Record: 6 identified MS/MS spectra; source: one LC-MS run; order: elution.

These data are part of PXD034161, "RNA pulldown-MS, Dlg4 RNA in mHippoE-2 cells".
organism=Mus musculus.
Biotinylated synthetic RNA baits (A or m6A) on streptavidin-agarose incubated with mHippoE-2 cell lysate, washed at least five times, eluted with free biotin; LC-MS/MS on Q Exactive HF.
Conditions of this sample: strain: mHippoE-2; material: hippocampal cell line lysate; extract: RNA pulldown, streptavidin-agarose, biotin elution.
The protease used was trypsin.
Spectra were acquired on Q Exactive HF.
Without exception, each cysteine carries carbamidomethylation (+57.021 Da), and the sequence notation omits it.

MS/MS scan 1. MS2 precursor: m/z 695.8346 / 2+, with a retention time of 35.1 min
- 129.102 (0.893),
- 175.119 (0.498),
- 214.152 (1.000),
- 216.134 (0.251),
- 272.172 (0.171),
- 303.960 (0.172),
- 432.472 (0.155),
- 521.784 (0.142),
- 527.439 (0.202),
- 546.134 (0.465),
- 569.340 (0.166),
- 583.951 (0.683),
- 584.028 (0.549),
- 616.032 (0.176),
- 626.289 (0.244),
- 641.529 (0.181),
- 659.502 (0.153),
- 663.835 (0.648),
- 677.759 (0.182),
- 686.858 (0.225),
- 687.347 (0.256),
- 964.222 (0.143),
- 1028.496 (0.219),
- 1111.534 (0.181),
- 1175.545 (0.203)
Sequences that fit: {"SKM(+15.99)DSDAASPLPR": "90%"}
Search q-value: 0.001
Assigned peaks: y1 at 175.119 | b2 at 216.134 | y2 at 272.172 | y5 at 569.340 | precursor-CH4SO++ at 663.835 | y10 at 1028.496 | y11-CH4SO at 1111.534 | y11 at 1175.545

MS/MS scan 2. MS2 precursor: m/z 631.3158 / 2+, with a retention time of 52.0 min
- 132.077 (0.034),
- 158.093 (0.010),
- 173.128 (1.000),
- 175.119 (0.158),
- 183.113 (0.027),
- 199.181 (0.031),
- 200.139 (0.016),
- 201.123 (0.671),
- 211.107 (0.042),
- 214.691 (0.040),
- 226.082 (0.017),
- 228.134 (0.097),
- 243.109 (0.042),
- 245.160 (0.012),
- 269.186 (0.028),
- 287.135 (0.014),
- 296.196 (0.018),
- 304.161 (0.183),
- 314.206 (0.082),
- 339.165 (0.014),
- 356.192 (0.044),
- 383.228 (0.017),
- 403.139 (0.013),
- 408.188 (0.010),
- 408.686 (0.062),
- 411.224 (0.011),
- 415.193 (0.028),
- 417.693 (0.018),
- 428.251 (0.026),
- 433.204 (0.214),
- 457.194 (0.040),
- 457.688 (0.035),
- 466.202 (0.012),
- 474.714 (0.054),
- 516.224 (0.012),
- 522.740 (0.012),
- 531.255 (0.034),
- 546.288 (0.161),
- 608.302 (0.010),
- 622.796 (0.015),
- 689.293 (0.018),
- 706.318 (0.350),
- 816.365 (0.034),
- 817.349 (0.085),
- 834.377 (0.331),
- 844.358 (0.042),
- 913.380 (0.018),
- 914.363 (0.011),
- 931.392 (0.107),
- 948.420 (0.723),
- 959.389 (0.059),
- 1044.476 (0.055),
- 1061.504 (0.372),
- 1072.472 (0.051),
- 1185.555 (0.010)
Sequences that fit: {"SLLNQCIEER": "99%"}
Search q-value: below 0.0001
Assigned peaks: y1-NH3 at 158.093 | a2 at 173.128 | y1 at 175.119 | b2-H2O at 183.113 | int LN-CO at 200.139 | b2 at 201.123 | int LN at 228.134 | int NQ at 243.109 | y2-NH3 at 287.135 | b3-H2O at 296.196 | y2 at 304.161 | b3 at 314.206 | int LNQ at 356.192 | int NQC at 403.139 | y6-H2O++ at 408.686 | b4-NH3 at 411.224 | y3-H2O at 415.193 | y6++ at 417.693 | b4 at 428.251 | y3 at 433.204 | y7-NH3++ at 466.202 | y7++ at 474.714 | int LNQC at 516.224 | y8-NH3++ at 522.740 | y8++ at 531.255 | y4 at 546.288 | precursor-NH3++ at 622.796 | y5-NH3 at 689.293 | y5 at 706.318 | y6-H2O at 816.365 | y6-NH3 at 817.349 | y6 at 834.377 | y7-NH3 at 931.392 | y7 at 948.420 | y8-NH3 at 1044.476 | y8 at 1061.504

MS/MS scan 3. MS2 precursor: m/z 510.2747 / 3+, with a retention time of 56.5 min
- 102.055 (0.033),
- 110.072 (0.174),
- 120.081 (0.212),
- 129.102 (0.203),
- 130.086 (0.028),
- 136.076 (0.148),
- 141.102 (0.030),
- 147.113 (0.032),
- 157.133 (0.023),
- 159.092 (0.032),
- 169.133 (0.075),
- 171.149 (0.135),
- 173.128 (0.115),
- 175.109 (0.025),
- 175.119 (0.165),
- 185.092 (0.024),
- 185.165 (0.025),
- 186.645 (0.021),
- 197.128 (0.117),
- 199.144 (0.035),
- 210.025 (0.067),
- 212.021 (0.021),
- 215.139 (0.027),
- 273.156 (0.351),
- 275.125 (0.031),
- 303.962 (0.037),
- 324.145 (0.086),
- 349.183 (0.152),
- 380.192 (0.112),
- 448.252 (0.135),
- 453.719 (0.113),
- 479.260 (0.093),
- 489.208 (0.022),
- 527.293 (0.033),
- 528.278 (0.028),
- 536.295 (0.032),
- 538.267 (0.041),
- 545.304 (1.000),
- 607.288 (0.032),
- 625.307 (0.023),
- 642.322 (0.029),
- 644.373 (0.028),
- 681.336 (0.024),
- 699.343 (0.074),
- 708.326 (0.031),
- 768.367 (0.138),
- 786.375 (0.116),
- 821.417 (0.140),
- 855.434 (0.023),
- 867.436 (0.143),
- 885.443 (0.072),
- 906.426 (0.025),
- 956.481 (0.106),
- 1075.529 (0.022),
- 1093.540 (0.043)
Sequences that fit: {"ELHVYGSVVPVSSR": "99%"}
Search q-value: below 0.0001
Assigned peaks: a1 at 102.055 | immonium H at 110.072 | immonium Y at 136.076 | int VP-CO at 169.133 | int VV-CO at 171.149 | y1 at 175.119 | int VP at 197.128 | int VV at 199.144 | a2 at 215.139 | y5++ at 273.156 | y3 at 349.183 | b3 at 380.192 | y4 at 448.252 | b4 at 479.260 | y5-H2O at 527.293 | y5-NH3 at 528.278 | y5 at 545.304 | b5 at 642.322 | y6 at 644.373 | b6-H2O at 681.336 | b6 at 699.343 | b7-H2O at 768.367 | b7 at 786.375 | b8-H2O at 867.436 | b8 at 885.443

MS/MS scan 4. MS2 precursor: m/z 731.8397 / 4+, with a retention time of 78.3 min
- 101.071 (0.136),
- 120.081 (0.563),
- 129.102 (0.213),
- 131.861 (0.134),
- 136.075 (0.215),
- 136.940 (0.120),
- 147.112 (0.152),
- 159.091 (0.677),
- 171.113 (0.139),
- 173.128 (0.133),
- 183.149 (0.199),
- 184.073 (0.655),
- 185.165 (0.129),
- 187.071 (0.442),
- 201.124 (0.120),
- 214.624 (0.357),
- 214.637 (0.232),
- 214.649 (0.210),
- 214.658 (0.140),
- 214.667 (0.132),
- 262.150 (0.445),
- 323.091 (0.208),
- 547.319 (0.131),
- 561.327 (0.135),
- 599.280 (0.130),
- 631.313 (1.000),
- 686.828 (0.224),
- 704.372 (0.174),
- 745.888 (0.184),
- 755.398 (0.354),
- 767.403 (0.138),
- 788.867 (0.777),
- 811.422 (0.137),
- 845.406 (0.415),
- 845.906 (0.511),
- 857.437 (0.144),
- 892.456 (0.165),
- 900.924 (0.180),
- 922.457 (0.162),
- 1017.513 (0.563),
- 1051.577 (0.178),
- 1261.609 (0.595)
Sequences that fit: {"IGWSLDSCSTQLGEEPFSYGYGGTGKK": "90%"}
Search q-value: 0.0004
Assigned peaks: immonium Q at 101.071 | immonium F at 120.081 | y1-H2O at 129.102 | immonium Y at 136.075 | y1 at 147.112 | immonium W at 159.091 | b2 at 171.113 | int SL-CO at 173.128 | int GE at 187.071 | int SL at 201.124 | y6 at 547.319 | y12++ at 631.313 | y13-H2O++ at 686.828 | y8 at 767.403 | y15++ at 788.867 | y16++ at 845.406 | y16++ 13C at 845.906 | y17-NH3++ at 900.924 | y12 at 1261.609

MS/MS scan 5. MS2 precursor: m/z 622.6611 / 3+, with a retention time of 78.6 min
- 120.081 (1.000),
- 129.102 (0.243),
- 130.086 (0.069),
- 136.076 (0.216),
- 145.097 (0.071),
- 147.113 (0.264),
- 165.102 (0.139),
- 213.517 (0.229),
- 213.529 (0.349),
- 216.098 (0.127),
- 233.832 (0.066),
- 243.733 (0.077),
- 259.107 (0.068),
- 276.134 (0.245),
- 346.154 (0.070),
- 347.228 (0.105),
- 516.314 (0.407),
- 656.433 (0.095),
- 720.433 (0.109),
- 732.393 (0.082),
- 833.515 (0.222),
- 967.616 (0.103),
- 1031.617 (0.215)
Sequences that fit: {"FQNTEAGSPTIM(+15.99)LLSLK": "90%"}
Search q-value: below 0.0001
Assigned peaks: immonium F at 120.081 | y1-H2O at 129.102 | y1-NH3 at 130.086 | y1 at 147.113 | int NT at 216.098 | b2-NH3 at 259.107 | b2 at 276.134 | y3 at 347.228 | y9++ at 516.314 | y6-CH4SO at 656.433 | y6 at 720.433 | y7 at 833.515 | y9-CH4SO at 967.616 | y9 at 1031.617

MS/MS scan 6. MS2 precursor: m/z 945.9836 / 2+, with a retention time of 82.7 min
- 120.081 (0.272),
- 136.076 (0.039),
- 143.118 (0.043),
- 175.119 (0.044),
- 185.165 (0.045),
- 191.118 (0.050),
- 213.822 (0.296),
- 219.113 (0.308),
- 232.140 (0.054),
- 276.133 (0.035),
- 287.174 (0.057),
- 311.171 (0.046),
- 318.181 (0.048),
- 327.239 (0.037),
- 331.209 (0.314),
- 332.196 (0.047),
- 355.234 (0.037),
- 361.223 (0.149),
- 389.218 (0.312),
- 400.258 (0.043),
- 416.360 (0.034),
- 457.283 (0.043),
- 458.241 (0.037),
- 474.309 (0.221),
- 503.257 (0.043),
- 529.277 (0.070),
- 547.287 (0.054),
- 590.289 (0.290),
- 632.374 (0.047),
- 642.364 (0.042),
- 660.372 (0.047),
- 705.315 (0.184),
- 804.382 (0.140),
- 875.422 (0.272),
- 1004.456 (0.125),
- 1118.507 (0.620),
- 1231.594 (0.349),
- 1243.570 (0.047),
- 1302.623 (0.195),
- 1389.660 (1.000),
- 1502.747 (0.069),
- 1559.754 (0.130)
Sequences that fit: {"FALGISAINEAVDSGDVGR": "99%"}
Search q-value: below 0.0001
Assigned peaks: immonium F at 120.081 | y1 at 175.119 | a2 at 191.118 | b2 at 219.113 | y2 at 232.140 | y3 at 331.209 | b3 at 332.196 | int ALGI at 355.234 | a4 at 361.223 | b4 at 389.218 | y5 at 503.257 | y6 at 590.289 | a7 at 632.374 | b7-H2O at 642.364 | b7 at 660.372 | y7 at 705.315 | y8 at 804.382 | y9 at 875.422 | y10 at 1004.456 | y11 at 1118.507 | y12 at 1231.594 | y13 at 1302.623 | y14 at 1389.660 | y15 at 1502.747 | y16 at 1559.754